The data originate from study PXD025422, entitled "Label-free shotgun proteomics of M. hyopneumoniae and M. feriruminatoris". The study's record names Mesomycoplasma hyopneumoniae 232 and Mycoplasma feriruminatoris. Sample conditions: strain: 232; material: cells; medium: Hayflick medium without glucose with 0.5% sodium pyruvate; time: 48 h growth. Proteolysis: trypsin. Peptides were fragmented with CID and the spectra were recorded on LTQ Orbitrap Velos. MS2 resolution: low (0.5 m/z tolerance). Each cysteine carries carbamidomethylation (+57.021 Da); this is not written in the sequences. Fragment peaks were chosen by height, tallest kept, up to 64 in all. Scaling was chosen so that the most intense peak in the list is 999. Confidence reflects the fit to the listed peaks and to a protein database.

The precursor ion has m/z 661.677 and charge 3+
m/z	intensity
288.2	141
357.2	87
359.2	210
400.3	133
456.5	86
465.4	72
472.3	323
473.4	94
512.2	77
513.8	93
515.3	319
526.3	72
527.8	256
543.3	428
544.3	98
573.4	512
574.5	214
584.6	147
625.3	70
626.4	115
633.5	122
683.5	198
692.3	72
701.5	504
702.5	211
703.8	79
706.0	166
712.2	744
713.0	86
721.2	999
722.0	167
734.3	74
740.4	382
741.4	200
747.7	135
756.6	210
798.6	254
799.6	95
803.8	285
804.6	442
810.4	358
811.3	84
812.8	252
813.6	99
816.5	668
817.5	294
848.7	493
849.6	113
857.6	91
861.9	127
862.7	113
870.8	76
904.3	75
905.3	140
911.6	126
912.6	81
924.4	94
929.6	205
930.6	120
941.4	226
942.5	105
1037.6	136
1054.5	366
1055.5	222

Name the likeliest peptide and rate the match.
IENWPGDEIIDGATLALR
Reliability: 0.99
Competing matches: n/a

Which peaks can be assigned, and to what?
288.2 (y2) | 359.2 (y3) | 472.3 (y4) | 573.4 (y5) | 701.5 (y7) | 816.5 (y8) | 929.6 (y9) | 465.4 (y9^2) | 721.2 (y14^2) | 870.8 (y16^2) | 357.2 (b3) | 543.3 (b4) | 941.4 (b8) | 1054.5 (b9) | 527.8 (b9^2) | 584.6 (b10^2) | 706.0 (b13^2) | 756.6 (b14^2) | 848.7 (b16^2) | 905.3 (b17^2) | 626.4 (y6-H2O) | 683.5 (y7-H2O) | 911.6 (y9-H2O) | 526.3 (b4-NH3) | 924.4 (b8-NH3) | 515.3 (a4) | 473.4 (y4 iso1) | 544.3 (b4 iso1) | 574.5 (y5 iso1) | 702.5 (y7 iso1) | 817.5 (y8 iso1) | 912.6 (y9-H2O iso1) | 930.6 (y9 iso1) | 942.5 (b8 iso1) | 1055.5 (b9 iso1)

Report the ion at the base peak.
The annotation at m/z 721.2 is y14^2, which stands for the last 14 residues (PGDEIIDGATLALR), charge 2+.

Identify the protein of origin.
Thioredoxin reductase (trxB, Q601C1, Mesomycoplasma hyopneumoniae), residues 47 to 64.